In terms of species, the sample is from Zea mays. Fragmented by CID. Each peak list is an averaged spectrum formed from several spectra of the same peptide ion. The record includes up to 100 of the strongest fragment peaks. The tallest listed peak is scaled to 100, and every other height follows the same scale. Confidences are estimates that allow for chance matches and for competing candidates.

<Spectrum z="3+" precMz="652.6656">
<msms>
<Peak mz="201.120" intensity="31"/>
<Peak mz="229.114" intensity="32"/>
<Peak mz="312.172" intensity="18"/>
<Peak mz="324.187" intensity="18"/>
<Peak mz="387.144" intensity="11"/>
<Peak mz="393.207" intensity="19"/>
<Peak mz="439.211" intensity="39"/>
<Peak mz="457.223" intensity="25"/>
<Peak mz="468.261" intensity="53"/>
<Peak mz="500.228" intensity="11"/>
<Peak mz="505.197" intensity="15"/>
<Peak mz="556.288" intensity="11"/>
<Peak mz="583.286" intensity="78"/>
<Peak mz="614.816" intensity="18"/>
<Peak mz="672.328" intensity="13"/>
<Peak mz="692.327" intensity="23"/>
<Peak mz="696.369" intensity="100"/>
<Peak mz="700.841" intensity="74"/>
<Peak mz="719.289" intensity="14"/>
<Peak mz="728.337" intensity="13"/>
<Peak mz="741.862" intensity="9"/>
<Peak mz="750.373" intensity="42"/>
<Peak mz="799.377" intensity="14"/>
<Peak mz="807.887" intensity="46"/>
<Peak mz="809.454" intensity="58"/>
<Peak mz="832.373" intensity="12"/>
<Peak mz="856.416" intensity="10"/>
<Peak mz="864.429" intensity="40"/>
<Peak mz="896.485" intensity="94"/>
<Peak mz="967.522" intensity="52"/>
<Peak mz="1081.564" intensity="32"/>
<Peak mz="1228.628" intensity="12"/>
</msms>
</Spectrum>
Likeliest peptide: EVLDVGDFNASLLDGVHR
Confidence: near certain, 99%
Explained intensity: 92% | Residues whose order the peaks leave open: E1-V2, G15-V16, H17-R18
Identified fragments: y2 312.172 | y4 468.261 | y5 583.286 | y6 696.369 | y7 809.454 | y8 896.485 | y9 967.522 | y10 1081.564 | y11 1228.628 | y11^2 614.816 | y12^2 672.328 | y13^2 700.841 | y14^2 750.373 | y15^2 807.887 | y16^2 864.429 | b2 229.114 | b4 457.223 | b5 556.288 | b7 728.337 | y13-NH3^2 692.327 | y14-NH3^2 741.862 | y15-NH3^2 799.377 | b3-H2O 324.187 | b4-H2O 439.211 | a2 201.120 | int(DVGD) 387.144